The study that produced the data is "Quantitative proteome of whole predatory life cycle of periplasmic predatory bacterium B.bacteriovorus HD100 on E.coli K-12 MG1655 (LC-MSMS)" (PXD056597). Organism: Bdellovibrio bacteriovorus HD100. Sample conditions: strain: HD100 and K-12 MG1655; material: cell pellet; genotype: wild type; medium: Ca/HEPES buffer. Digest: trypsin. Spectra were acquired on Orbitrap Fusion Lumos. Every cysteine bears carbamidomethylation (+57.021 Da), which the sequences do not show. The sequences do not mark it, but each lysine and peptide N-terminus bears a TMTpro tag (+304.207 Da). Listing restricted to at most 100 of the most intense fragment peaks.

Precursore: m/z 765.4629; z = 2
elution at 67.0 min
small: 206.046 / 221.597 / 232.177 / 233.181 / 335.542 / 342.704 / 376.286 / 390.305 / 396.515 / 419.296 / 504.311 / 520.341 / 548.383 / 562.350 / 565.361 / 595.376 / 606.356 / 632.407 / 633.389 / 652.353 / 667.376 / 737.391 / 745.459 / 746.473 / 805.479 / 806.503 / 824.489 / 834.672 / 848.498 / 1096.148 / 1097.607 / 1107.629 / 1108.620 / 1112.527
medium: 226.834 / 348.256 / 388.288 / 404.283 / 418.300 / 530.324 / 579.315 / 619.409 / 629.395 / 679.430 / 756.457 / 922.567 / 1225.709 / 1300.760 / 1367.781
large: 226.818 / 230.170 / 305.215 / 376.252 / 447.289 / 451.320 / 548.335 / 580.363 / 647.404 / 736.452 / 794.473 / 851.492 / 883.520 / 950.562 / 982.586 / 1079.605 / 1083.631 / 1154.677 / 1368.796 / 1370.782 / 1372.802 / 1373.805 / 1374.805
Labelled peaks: 451.320 [y1 +K], 580.363 [y2 +E], 679.430 [y3 +V], 736.452 [y4 +G], 883.520 [y5 +F], 982.586 [y6 +V], 1083.631 [y7 +T], 1154.677 [y8 +A], 376.252 [b1 +A], 447.289 [b2 +A], 548.335 [b3 +T], 647.404 [b4 +V], 794.473 [b5 +F], 851.492 [b6 +G], 950.562 [b7 +V], 1079.605 [b8 +E], 562.350 [y2-H2O], 530.324 [b3-H2O], 629.395 [b4-H2O], 348.256 [a1], 419.296 [a2], 520.341 [a3], 619.409 [a4], 922.567 [a7], 756.457 [parent-H2O++], 305.215 [cleaved tag]
Sequence: AATVFGVEK
Estimated confidence: 0.99
Competing matches: n/a
PTMs: only the fixed ones
Error: +0.1 ppm
Explained intensity: 57%
Protein: tRNA (guanine-N(1)-)-methyltransferase C-terminal domain-containing protein (Bd2118, Q6ML98)
Protein positions: 43-51
Observed mass: 1528.911 Da